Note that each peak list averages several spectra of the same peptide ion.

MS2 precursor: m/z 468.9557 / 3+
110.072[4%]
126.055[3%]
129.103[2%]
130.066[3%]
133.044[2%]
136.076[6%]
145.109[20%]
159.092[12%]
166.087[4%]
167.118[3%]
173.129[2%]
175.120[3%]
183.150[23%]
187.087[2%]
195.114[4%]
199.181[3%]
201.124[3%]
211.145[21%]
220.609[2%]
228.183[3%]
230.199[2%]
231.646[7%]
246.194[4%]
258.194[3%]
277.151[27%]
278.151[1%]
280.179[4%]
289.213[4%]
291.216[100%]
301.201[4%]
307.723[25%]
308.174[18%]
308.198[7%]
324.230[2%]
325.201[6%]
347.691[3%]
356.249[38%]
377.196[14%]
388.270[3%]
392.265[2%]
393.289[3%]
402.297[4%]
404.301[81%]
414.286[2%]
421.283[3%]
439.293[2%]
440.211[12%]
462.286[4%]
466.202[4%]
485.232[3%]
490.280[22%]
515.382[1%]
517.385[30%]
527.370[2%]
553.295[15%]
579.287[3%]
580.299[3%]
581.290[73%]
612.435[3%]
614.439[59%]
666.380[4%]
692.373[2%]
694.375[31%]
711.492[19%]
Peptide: (itraq4)-YC(cam)ILPPLIK(itraq4)
Estimated confidence: 99%
Lower-ranked matches: n/a
Modifications: an iTRAQ 4-plex tag on the N-terminus, carbamidomethylation on C2 and an iTRAQ 4-plex tag on K9; Elemental formula: C62[13C]6H113N13[15N]2O14S; Intensity explained: 76%; Protein match: High molecular weight rhoptry protein 3 (RhopH3, Q8I395); Protein positions: 156-164; Taxon: Plasmodium falciparum; Order taken from the database: C2-I3
Marked peaks: 291.216 -> y_1, 404.301 -> y_2, 517.385 -> y_3, 614.439 -> y_4, 307.723 -> y_4++, 711.492 -> y_5, 356.249 -> y_5++, 308.174 -> b_1, 581.290 -> b_3, 694.375 -> b_4, 280.179 -> a_1, 440.211 -> a_2, 553.295 -> a_3, 666.380 -> a_4, 167.118 -> PP-CO internal, 183.150 -> LP-CO internal, 195.114 -> PP internal, 211.145 -> LP internal, 308.198 -> LPP internal, 324.230 -> ILP internal, 421.283 -> ILPP internal, 133.044 -> immonium C(cam), 136.076 -> immonium Y, 145.109 -> cleaved tag

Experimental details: The sample comes from Plasmodium falciparum. Tandem mass spectra were obtained by HCD.